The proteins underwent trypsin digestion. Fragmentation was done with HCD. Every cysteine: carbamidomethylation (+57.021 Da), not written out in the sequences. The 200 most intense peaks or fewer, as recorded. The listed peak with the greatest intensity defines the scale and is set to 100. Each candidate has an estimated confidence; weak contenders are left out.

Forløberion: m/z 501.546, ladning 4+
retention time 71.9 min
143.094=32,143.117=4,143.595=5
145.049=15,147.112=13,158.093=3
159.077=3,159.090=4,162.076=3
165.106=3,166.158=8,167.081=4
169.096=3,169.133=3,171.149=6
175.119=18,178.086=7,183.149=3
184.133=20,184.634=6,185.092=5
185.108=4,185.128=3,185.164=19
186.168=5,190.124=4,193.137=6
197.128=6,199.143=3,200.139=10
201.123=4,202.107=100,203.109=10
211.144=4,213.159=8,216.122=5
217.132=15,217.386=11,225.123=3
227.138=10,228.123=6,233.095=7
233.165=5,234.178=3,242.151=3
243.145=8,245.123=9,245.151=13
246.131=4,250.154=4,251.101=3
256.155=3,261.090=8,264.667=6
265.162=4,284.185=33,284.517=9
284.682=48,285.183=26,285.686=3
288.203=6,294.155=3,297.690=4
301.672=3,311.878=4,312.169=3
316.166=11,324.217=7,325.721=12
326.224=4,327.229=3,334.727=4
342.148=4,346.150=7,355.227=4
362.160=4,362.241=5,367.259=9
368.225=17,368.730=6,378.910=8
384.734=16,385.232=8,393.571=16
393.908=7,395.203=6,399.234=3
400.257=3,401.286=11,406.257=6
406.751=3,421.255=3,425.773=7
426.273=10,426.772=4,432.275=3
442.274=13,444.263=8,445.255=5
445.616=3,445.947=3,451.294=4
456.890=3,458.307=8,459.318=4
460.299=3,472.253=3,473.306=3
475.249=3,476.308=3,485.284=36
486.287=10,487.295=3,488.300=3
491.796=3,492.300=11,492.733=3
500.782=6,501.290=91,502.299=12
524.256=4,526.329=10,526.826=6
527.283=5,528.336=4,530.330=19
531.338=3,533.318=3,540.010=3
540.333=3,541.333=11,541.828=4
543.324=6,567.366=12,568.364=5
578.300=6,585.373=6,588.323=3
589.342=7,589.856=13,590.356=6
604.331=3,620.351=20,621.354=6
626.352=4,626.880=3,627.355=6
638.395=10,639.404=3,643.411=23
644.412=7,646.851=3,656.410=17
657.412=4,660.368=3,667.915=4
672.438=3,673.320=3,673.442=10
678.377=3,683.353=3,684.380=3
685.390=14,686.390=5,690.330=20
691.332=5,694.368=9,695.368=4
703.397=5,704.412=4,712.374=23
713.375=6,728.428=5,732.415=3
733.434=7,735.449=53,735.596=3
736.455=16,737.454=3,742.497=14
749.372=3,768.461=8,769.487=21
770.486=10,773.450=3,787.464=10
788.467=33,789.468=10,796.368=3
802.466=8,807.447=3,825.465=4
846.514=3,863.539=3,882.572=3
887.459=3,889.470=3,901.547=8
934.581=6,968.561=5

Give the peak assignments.
y1	175.119
y2	288.203
y4	442.274
y6	638.395
y7	735.449
y7²⁺	368.225
y8	863.539
y8²⁺	432.275
y9	934.581
y10²⁺	541.333
y11²⁺	589.856
y11³⁺	393.571
b3	294.155
b4	395.203
b7	712.374
b8	825.465
y1-NH3	158.093
y8-NH3	846.514
b5-H2O	524.256
b7-H2O	694.368
b8-H2O	807.447
b12-NH3²⁺	626.352
a7	684.380
y7²⁺ 13C	368.730
y11³⁺ 13C	393.908
y11²⁺ 13C	590.356
y6 13C	639.404
b7-H2O 13C	695.368
b7 13C	713.375
y7 13C	736.455
y7 13C2	737.454

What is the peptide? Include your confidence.
GVHTFLGIPFAKPPVGPLR
Estimated confidence: 99%

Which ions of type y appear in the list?
y1, y2, y4, y6, y7, y8, y9, y10 and y11.

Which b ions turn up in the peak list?
b3, b4, b7 and b8.

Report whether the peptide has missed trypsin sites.
Missed sites: 0.

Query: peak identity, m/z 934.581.
What appears at m/z 934.581 is y9, namely the last 9 residues (AKPPVGPLR), charge 1+.